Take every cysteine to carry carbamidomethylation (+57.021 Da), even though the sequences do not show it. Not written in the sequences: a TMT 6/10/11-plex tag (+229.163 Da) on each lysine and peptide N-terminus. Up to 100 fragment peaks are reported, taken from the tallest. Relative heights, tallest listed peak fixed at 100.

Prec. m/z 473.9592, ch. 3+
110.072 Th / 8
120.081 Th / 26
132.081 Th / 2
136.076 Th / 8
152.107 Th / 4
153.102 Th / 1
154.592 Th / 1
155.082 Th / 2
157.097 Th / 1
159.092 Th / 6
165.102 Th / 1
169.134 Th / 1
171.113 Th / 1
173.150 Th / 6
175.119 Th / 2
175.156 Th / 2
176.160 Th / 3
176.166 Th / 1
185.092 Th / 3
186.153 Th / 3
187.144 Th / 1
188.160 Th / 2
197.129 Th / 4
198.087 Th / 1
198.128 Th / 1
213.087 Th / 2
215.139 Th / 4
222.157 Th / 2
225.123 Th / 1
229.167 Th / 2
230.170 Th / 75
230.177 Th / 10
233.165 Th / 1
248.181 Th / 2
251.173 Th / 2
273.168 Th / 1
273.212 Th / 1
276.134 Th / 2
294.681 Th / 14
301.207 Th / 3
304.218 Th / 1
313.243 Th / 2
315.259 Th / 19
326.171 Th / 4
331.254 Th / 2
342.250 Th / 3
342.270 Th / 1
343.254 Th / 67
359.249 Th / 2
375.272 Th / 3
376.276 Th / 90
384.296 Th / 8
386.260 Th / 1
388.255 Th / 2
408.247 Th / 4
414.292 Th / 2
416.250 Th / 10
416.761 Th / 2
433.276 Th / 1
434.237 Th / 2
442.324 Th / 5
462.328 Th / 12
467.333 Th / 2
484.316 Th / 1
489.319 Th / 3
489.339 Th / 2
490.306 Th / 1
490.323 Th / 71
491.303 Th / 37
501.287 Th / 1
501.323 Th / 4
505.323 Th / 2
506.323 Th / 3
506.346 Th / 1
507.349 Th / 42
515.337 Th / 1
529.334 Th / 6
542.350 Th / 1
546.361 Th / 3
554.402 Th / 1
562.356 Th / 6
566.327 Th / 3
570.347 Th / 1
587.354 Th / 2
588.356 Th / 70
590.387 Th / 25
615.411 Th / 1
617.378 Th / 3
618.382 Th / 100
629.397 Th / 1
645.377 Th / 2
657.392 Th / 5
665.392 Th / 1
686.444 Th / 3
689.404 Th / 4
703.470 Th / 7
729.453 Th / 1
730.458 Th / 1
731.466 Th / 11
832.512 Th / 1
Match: LFQITPDK (0.99)
Molecular formula: C61[13C]8H112N12[15N]2O17; Calculated monoisotopic mass: 1418.8539 Da; Error: +1.3 ppm; Bond coverage: 7 of 7; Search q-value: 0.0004; Protein match: U3 small nucleolar RNA-associated protein 4 homolog (UTP4, Q969X6); Species: Homo sapiens; Order not fixed by the main ion series: none
Peak identities: 376.28 is y1, 491.30 is y2, 588.36 is y3, 294.68 is y3++, 689.40 is y4, 343.25 is b1, 490.32 is b2, 618.38 is b3, 731.47 is b4, 832.51 is b5, 359.25 is y1-NH3, 570.35 is y3-H2O, 315.26 is a1, 462.33 is a2, 590.39 is a3, 703.47 is a4, 185.09 is int(PD-CO), 187.14 is int(IT-CO), 197.13 is int(IT-H2O), 213.09 is int(PD), 215.14 is int(IT), 276.13 is int(FQ), 120.08 is immonium F, 230.17 is cleaved tag

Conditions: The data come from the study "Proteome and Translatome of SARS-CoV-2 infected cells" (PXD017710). Species sampled: Homo sapiens. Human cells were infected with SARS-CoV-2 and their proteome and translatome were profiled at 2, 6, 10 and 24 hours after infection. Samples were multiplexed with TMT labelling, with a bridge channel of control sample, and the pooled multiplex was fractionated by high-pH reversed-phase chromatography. Recorded for this sample: run type: fraction series; material: cells; fraction: 7. The proteins were cleaved with trypsin. Acquired on Q Exactive HF with HCD.